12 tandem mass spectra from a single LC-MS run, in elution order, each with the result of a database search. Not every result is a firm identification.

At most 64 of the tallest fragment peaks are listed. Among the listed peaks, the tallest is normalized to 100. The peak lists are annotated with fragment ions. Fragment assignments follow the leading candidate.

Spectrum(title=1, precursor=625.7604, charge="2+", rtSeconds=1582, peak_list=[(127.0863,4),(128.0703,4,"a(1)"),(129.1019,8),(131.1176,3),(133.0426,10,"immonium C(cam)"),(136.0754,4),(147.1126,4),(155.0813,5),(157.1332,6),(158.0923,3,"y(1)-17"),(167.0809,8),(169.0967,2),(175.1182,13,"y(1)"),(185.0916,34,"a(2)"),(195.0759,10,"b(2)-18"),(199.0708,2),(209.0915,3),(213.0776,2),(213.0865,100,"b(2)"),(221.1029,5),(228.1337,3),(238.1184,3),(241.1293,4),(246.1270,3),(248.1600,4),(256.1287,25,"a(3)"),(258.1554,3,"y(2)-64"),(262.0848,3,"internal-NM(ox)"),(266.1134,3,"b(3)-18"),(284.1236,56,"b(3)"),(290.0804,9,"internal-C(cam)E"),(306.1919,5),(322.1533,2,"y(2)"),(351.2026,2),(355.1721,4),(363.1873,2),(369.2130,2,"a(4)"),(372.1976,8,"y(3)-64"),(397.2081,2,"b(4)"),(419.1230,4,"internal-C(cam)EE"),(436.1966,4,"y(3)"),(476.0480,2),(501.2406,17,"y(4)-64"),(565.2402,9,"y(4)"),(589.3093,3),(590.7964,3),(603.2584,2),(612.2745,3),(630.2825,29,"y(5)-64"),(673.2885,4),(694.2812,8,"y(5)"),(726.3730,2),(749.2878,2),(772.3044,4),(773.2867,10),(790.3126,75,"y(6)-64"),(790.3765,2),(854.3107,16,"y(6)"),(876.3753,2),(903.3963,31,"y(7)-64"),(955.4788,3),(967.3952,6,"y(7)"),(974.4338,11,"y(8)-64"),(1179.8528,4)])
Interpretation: (+26)-EGALC(cam)EENM(ox)R (strong, 90%)
PTMs: an acetaldehyde adduct on the N-terminus, carbamidomethylation on C5 and oxidation on M9 | Calculated monoisotopic mass: 1249.5067 Da | Error: -0.4 ppm | Explained intensity: 79% | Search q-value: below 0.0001 | Source protein: Elongation factor 2 (EEF2, P13639) | Organism: Homo sapiens

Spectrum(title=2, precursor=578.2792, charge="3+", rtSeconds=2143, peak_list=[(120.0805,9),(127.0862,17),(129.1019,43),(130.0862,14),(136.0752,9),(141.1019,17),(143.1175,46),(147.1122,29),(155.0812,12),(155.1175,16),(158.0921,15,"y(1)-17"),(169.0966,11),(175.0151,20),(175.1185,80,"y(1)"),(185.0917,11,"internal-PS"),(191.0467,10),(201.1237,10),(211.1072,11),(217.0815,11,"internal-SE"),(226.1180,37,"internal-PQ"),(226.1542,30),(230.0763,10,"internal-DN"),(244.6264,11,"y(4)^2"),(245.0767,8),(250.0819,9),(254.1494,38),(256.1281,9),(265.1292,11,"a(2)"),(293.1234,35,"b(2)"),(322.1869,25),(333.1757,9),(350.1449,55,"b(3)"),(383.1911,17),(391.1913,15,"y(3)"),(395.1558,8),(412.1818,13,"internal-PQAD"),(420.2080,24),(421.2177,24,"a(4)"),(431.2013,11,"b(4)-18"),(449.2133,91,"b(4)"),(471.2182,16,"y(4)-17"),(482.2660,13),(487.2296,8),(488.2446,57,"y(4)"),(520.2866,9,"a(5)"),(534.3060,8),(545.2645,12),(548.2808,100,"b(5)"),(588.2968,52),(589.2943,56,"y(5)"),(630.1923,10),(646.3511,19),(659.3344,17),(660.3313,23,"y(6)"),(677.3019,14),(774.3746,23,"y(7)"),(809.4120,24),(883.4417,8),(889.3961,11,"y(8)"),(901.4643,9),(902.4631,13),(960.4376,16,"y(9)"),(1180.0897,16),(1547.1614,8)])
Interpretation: (+26)-EHGVVPQADNATPSER (strong, 90%)
PTMs: an acetaldehyde adduct on the N-terminus | Calculated monoisotopic mass: 1731.8176 Da | Error: -1.1 ppm | Explained intensity: 52% | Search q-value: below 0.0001 | Source protein: DnaJ homolog subfamily C member 2 (DNAJC2, Q99543) | Organism: Homo sapiens

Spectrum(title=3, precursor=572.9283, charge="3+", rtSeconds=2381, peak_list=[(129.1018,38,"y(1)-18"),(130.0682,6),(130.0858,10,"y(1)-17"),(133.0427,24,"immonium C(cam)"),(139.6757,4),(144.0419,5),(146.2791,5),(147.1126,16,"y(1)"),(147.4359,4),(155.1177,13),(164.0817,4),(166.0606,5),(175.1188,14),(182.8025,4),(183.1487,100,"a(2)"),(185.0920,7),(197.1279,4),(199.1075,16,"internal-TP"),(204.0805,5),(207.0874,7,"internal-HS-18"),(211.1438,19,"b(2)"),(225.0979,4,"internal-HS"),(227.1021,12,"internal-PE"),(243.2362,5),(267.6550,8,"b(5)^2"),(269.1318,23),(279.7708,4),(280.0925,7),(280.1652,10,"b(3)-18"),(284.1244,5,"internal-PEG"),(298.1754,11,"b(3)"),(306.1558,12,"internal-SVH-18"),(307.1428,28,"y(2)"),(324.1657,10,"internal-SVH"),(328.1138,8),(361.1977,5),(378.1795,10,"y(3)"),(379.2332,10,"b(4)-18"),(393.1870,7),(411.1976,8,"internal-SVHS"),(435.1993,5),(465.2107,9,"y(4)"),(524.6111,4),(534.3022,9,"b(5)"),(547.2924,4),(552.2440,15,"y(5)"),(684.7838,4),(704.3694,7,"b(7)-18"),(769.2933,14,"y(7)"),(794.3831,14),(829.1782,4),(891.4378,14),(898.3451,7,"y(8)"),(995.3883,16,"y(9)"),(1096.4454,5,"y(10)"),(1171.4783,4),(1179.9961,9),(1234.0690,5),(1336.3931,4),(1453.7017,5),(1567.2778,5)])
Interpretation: (+26)-AISVHSTPEGC(cam)SSAC(cam)K (strong, 85%) or something else (very weak, 15%)
PTMs: an acetaldehyde adduct on the N-terminus, carbamidomethylation on C11 and carbamidomethylation on C15 | Calculated monoisotopic mass: 1715.7607 Da | Error: +1.4 ppm | Explained intensity: 67% | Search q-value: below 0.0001 | Source protein: Insulin-like growth factor 2 mRNA-binding protein 1 (IGF2BP1, Q9NZI8) | Organism: Homo sapiens

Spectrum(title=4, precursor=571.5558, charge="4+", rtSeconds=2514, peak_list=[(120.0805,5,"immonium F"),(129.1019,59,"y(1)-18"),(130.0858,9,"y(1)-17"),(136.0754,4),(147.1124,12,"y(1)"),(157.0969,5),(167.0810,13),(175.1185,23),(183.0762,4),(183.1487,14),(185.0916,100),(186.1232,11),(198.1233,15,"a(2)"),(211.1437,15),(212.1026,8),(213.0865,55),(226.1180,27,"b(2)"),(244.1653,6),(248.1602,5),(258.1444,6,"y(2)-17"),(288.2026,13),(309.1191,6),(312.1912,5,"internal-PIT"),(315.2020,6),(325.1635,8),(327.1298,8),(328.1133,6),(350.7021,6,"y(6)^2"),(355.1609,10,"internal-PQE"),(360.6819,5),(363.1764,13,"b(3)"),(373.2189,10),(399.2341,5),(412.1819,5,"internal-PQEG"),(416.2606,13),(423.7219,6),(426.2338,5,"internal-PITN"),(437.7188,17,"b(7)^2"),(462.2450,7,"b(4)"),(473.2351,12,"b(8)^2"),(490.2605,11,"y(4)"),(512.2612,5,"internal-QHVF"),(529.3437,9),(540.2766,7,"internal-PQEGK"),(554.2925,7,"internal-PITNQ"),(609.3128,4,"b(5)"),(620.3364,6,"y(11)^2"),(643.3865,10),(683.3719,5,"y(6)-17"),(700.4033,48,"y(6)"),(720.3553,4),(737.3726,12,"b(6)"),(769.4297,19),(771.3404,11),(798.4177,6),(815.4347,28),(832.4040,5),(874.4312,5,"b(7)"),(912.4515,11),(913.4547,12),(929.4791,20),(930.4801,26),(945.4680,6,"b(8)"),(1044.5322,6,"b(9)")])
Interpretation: (+26)-AQHVFQHAVPQEGKPITNQK (strong, 85%) or something else (very weak, 15%)
PTMs: an acetaldehyde adduct on the N-terminus | Calculated monoisotopic mass: 2282.1920 Da | Error: +0.9 ppm | Explained intensity: 40% | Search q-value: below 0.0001 | Source protein: Bleomycin hydrolase (BLMH, Q13867) | Organism: Homo sapiens

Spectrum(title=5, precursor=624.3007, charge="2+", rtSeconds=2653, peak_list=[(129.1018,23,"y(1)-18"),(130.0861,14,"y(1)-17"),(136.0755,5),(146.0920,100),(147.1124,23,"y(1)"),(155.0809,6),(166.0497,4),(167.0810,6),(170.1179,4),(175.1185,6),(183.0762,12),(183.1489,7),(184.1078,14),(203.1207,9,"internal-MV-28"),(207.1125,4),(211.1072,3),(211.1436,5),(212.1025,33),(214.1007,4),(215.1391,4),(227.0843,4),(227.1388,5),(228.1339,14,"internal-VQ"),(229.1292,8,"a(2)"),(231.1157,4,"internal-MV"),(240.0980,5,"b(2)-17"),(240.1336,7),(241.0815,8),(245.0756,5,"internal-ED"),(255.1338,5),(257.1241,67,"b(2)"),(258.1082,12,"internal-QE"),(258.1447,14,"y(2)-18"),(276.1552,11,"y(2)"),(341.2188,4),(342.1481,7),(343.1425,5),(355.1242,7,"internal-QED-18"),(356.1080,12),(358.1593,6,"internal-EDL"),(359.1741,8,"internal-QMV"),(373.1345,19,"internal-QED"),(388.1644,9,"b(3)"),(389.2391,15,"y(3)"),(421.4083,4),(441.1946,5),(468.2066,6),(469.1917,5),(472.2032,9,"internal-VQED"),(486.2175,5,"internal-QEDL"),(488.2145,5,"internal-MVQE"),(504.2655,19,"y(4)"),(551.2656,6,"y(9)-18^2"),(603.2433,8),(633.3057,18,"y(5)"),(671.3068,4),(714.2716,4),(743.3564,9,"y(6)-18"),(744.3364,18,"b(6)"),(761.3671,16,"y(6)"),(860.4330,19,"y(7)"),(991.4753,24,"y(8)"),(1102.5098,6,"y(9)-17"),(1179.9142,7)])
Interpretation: (cam)-AQMVQEDLEK (moderate, 70%) or something else (very weak, 30%)

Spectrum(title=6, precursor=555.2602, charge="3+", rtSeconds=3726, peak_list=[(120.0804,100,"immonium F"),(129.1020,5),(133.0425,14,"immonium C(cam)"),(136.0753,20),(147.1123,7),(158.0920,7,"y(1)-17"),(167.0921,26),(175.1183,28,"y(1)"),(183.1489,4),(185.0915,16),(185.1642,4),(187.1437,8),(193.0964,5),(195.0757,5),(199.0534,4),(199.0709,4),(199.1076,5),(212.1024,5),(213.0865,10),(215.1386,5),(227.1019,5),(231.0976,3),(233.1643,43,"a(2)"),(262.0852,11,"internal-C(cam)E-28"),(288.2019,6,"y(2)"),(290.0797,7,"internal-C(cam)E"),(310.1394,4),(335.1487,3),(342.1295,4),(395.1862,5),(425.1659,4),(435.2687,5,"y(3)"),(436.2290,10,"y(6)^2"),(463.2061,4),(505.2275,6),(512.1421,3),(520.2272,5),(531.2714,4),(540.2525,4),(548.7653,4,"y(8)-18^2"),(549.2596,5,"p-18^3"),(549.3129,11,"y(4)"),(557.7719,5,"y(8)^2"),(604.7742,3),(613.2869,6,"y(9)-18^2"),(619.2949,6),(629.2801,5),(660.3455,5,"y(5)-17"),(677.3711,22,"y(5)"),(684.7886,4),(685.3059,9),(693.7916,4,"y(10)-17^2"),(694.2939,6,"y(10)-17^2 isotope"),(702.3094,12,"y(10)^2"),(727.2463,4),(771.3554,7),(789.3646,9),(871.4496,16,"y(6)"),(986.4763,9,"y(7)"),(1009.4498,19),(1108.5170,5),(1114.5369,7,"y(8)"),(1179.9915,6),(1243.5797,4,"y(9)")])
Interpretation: FIC(cam)EQDH(cam)QNFLR (strong, 90%)
PTMs: carbamidomethylation on C3 and carbamidomethylation on H7 | Chemical formula: C72H106N22O22S | Calculated monoisotopic mass: 1662.7573 Da | Error: +0.9 ppm | Explained intensity: 57% | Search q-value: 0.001 | Source protein: Heat shock protein 105 kDa (HSPH1, Q92598) | Organism: Homo sapiens

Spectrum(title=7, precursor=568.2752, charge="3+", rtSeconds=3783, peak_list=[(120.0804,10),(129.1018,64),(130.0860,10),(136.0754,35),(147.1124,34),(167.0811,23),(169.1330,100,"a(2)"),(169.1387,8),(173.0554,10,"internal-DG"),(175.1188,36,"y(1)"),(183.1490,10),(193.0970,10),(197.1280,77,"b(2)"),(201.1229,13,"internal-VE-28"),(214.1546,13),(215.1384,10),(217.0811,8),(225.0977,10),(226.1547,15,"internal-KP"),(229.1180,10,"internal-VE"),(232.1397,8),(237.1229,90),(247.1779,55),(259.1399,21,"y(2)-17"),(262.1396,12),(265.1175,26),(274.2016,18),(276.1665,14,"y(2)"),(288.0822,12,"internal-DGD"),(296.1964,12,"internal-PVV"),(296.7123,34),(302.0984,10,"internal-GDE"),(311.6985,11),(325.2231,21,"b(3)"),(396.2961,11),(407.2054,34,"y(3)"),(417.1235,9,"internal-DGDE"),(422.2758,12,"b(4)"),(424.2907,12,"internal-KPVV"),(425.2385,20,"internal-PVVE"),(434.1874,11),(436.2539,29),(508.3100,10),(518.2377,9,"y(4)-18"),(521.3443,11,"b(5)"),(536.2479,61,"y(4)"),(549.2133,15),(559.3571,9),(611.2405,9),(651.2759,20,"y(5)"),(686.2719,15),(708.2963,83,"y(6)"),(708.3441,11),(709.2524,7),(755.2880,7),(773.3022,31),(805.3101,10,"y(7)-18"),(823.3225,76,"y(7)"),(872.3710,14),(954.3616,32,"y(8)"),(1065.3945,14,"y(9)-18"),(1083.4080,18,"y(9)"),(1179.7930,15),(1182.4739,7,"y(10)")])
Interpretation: (+26)-VAKPVVEMDGDEMTR (strong, 90%)
PTMs: an acetaldehyde adduct on the N-terminus | Calculated monoisotopic mass: 1701.8066 Da | Error: -1.7 ppm | Explained intensity: 53% | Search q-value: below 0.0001 | Source protein: Isocitrate dehydrogenase [NADP], mitochondrial (IDH2, P48735) | Organism: Homo sapiens

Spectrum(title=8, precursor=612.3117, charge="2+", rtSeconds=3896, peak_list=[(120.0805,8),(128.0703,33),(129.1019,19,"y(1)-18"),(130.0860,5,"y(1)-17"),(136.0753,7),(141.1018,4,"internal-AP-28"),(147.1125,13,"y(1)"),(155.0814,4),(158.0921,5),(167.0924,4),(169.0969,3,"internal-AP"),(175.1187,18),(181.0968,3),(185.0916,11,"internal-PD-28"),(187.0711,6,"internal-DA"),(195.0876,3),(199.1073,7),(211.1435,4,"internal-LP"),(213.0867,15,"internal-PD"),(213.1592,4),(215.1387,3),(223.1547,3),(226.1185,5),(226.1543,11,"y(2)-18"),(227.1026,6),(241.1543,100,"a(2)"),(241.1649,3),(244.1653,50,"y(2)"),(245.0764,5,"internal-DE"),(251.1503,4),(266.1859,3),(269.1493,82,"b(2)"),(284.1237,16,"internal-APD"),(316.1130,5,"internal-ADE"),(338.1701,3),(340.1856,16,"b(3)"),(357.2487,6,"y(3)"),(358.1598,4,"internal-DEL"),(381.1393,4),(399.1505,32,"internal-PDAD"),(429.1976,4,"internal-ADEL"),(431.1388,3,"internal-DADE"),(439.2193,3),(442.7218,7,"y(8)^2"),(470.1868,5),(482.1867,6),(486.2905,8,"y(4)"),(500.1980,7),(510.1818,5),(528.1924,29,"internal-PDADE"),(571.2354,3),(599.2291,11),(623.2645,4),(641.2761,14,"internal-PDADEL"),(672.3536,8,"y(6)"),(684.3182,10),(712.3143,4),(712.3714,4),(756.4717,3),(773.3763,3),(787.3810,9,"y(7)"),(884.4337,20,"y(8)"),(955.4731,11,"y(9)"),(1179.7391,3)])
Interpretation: (+26)-LEAPDADELPK (strong, 85%) or something else (very weak, 15%)
PTMs: an acetaldehyde adduct on the N-terminus | Calculated monoisotopic mass: 1222.6081 Da | Error: +0.6 ppm | Explained intensity: 72% | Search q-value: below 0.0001 | Source protein: Aconitate hydratase, mitochondrial (ACO2, Q99798) | Organism: Homo sapiens

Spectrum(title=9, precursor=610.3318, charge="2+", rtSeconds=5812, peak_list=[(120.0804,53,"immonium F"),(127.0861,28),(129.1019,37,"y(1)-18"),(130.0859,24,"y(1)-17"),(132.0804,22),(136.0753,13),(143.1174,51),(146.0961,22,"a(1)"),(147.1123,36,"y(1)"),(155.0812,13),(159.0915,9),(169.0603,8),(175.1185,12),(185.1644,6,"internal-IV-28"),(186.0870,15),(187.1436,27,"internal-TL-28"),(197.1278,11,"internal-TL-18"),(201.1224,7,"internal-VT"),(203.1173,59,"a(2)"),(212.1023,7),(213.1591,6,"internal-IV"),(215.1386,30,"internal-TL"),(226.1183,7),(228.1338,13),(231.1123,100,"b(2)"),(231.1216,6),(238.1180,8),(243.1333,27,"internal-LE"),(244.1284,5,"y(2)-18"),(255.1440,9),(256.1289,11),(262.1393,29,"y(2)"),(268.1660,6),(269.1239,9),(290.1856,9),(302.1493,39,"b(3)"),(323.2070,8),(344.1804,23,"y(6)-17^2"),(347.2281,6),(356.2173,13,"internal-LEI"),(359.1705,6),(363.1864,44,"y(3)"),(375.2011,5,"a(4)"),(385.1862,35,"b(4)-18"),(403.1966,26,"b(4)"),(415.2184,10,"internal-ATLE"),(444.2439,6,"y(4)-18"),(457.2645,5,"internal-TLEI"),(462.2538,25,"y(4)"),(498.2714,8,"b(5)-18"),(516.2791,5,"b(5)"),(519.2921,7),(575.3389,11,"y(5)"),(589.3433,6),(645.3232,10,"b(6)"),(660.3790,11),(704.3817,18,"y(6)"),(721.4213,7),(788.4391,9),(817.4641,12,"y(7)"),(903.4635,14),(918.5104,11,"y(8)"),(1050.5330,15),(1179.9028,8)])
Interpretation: (+26)-FGATLEIVTDK (strong, 90%)
PTMs: an acetaldehyde adduct on the N-terminus | Calculated monoisotopic mass: 1218.6496 Da | Error: -0.5 ppm | Explained intensity: 69% | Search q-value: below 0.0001 | Source protein: Eukaryotic peptide chain release factor subunit 1 (ETF1, P62495) | Organism: Homo sapiens

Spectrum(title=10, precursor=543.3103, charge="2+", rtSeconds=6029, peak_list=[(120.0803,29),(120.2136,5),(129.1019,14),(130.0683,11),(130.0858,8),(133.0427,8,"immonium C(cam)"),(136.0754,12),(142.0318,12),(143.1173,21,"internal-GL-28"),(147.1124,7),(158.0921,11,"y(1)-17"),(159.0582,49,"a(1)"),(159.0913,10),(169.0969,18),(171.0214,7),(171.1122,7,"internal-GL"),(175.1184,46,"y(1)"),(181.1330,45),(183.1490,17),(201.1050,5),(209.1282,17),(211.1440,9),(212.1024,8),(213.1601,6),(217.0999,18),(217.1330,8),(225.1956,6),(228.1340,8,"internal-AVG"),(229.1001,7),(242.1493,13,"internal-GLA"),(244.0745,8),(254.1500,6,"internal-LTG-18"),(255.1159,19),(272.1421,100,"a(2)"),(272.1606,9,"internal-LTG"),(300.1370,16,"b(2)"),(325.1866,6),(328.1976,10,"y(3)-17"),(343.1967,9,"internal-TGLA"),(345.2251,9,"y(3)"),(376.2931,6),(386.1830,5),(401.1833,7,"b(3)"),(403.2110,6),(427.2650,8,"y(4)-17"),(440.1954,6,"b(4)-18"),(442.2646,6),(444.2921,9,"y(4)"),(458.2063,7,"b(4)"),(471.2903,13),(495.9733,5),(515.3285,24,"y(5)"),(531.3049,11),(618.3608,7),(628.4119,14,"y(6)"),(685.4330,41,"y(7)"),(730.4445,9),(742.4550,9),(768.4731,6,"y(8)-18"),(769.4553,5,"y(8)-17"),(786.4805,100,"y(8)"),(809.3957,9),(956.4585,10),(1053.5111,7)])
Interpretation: (+26)-C(cam)LTGLAVGLR (strong, 85%) or something else (very weak, 15%)
PTMs: an acetaldehyde adduct on the N-terminus and carbamidomethylation on C1 | Calculated monoisotopic mass: 1084.6063 Da | Error: -0.2 ppm | Explained intensity: 57% | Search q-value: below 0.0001 | Source protein: Cytoskeleton-associated protein 5 (CKAP5, Q14008) | Organism: Homo sapiens

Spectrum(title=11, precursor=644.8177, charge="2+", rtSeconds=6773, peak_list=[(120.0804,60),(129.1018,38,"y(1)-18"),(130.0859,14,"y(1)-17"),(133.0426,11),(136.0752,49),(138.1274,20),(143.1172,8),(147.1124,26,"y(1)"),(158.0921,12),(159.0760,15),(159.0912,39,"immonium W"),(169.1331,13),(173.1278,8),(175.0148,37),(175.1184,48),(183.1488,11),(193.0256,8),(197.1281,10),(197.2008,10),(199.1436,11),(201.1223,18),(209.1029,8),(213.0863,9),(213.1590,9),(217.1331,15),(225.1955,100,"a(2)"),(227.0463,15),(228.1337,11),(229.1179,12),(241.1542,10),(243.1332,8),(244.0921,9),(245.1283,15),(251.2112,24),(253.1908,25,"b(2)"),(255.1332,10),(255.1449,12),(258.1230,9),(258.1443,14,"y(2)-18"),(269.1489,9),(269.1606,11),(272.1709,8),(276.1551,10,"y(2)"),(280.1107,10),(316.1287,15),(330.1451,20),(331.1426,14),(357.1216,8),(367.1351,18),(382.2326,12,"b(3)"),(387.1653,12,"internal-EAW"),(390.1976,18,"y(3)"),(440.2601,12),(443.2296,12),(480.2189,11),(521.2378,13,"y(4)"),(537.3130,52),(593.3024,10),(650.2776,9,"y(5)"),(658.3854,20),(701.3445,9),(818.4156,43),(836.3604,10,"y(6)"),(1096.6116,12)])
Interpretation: (+26)-ILEAWEMNEK (strong, 90%)
PTMs: an acetaldehyde adduct on the N-terminus | Calculated monoisotopic mass: 1287.6169 Da | Error: +3.0 ppm | Explained intensity: 30% | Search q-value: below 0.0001 | Source protein: Serine/threonine-protein phosphatase 6 regulatory subunit 3 (PPP6R3, Q5H9R7) | Organism: Homo sapiens

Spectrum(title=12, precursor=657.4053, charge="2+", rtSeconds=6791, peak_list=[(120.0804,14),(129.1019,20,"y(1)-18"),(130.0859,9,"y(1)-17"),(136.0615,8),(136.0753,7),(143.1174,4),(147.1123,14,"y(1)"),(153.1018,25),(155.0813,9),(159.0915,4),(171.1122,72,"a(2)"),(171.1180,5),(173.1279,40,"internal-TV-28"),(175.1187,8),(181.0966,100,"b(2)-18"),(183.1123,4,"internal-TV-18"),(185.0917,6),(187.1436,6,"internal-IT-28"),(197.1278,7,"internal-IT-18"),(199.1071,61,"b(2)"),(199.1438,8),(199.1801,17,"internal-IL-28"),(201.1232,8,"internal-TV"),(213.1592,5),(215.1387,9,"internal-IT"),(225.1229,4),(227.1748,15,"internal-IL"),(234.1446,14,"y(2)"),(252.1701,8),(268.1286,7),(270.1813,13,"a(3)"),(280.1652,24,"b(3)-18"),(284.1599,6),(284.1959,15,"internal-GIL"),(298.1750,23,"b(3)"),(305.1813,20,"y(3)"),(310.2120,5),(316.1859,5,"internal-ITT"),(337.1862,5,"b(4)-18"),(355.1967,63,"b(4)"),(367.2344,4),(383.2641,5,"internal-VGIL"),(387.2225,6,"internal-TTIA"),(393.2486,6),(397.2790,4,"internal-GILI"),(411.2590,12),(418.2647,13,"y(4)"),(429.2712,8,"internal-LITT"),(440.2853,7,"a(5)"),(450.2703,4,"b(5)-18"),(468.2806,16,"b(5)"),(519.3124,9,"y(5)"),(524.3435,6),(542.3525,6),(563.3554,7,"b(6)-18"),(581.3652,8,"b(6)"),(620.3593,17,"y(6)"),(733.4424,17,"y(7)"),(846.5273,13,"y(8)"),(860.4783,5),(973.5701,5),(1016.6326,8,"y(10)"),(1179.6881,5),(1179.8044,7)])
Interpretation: (+26)-ATVGILITTIASK (moderate, 80%) or something else (very weak, 20%)

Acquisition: Sample organism: Homo sapiens. Conditions of this sample: strain: OCI-AML5; material: cells. The proteins underwent trypsin digestion. Mass spectrometer: Q Exactive HF. Fragmentation method: HCD.